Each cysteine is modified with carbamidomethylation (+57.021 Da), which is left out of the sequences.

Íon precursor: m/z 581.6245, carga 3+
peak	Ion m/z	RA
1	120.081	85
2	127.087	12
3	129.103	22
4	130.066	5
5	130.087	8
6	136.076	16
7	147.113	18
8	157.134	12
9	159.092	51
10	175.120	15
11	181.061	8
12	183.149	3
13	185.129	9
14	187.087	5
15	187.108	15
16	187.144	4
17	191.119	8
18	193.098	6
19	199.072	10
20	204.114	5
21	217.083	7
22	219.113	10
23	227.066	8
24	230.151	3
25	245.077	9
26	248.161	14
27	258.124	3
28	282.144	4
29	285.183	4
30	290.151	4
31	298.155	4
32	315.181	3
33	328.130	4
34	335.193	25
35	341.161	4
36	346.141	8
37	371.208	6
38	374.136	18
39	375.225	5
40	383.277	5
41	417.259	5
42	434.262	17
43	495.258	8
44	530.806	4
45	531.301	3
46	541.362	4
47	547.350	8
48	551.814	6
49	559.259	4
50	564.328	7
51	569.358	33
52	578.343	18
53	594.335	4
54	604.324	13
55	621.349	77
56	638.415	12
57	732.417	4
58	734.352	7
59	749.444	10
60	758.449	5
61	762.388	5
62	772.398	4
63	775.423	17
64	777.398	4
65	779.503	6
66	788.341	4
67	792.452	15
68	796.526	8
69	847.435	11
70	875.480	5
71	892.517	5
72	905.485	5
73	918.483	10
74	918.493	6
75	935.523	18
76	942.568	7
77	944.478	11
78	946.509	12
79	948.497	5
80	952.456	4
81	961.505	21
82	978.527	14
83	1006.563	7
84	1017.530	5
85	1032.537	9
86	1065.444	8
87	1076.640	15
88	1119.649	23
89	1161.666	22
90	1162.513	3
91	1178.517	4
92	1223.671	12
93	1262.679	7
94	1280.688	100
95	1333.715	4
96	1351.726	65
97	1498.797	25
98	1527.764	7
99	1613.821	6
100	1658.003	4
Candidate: EDFAGYRDELIVSTK 0.99
Mods: none; Monoisotopic mass: 1741.8523 Da; Error: -0.3 ppm; Cleavages seen: 11 of 14; From protein: Aldo/keto reductase (HWQ14_08755, A0A7H8UCX8); Location: 83-97; Stretches of unproven order: R7-L10
What each peak is: 1280.688 -> y11, 120.081 -> imm. F, 1351.726 -> y12, 335.193 -> y3, 1498.797 -> y13, 129.103 -> y1-H2O, 147.113 -> y1, 374.136 -> b3-H2O, 434.262 -> y4, 136.076 -> imm. Y, 187.108 -> internal-VS, 248.161 -> y2, 1223.671 -> y10, 219.113 -> internal-FA, 245.077 -> b2, 130.087 -> y1-NH3, 227.066 -> b2-H2O, 191.119 -> internal-FA-CO, 547.350 -> y5, 1262.679 -> y11-H2O, 217.083 -> a2, 1613.821 -> y14, 1178.517 -> b10-H2O, 530.806 -> y9^2+, 1333.715 -> y12-H2O, 230.151 -> y2-H2O

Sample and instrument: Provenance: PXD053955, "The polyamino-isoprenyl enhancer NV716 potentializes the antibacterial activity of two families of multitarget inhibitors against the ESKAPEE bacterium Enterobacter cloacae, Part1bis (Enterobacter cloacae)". Sample origin: Enterobacter cloacae. Sample conditions: strain: ATCC 23355; material: cell lysate; extract: streptavidin enrichment of click-labelled proteins. Enzyme used for proteolysis: trypsin. The peptides were measured on Q Exactive Plus. Fragments with a clear isotope pattern were recalculated as singly charged ions.